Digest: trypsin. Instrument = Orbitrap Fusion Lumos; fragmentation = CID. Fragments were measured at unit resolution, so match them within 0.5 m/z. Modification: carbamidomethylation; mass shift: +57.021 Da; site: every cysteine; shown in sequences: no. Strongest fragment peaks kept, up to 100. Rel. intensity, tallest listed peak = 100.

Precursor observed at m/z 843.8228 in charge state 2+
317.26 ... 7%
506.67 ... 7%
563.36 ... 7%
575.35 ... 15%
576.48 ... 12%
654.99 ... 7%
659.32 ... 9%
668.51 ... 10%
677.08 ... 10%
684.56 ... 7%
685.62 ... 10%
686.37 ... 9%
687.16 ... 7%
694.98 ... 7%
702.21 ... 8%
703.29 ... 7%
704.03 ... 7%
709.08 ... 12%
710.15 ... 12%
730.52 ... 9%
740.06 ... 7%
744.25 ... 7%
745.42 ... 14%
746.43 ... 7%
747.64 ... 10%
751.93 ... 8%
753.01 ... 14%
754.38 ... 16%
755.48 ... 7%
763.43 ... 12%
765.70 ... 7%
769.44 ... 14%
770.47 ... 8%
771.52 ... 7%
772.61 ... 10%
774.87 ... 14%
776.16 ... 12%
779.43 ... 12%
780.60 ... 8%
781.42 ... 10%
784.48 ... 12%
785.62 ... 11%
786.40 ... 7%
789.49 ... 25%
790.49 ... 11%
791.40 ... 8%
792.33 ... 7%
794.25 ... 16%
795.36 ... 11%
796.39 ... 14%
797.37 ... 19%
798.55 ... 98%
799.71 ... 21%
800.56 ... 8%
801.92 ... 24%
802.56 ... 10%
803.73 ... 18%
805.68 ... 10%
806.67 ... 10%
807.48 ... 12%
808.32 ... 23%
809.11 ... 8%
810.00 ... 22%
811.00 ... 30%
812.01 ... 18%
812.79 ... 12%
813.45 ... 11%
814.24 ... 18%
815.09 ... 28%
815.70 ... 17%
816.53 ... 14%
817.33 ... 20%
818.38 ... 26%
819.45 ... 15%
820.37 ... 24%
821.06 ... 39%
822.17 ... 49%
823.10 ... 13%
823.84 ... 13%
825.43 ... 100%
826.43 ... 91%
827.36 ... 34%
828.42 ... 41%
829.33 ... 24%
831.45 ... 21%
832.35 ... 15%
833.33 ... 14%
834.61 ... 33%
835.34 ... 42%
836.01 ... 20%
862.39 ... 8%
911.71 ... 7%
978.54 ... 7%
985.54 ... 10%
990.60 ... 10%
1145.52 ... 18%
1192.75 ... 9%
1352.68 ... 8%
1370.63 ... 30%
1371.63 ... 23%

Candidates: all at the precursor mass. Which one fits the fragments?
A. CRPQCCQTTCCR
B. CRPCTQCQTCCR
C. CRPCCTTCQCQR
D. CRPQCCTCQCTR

Candidate A.

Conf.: 0.99
Peak labels: 702.21 (b5) | 808.32 (y6-17) | 825.43 (y6) | 834.61 (precursor-18^2+) | 862.39 (b6) | 985.54 (y7) | 1145.52 (y8) | 1370.63 (y10) | 1371.63 (y10 isotope)